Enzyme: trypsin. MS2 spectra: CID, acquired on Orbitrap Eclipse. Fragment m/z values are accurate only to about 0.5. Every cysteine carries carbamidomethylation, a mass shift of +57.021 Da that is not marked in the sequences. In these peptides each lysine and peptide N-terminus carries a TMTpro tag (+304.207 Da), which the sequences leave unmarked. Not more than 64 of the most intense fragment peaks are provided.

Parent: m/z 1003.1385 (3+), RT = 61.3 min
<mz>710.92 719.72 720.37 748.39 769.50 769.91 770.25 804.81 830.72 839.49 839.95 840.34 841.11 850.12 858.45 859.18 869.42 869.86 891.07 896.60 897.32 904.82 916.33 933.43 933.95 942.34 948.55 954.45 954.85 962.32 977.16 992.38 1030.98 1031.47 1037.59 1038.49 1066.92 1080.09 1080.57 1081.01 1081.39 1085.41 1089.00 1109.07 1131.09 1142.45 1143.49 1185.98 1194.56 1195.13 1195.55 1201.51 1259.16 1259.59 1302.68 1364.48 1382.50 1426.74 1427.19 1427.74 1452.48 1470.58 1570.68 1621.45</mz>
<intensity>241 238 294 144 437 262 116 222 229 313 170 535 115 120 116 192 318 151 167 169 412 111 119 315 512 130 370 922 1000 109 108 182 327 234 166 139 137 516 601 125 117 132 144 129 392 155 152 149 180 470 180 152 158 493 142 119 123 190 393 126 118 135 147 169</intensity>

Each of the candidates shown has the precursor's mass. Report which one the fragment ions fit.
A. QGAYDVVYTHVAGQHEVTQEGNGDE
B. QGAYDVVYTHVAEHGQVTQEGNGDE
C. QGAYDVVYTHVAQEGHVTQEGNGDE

C, sequence QGAYDVVYTHVAQEGHVTQEGNGDE.

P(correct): 99%
Peak annotations: 748.39 [y7], 769.50 [b11²⁺], 804.81 [b12²⁺], 839.49 [b5], 840.34 [y23³⁺], 869.42 [b13²⁺], 904.82 [y17²⁺], 933.95 [b14²⁺], 948.55 [y9], 954.45 [b24³⁺], 962.32 [b15²⁺], 1030.98 [b16²⁺], 1037.59 [b7], 1038.49 [b7 13C], 1080.09 [b17²⁺], 1085.41 [y10], 1142.45 [y11], 1194.56 [b19²⁺], 1259.16 [b20²⁺], 1470.58 [y14]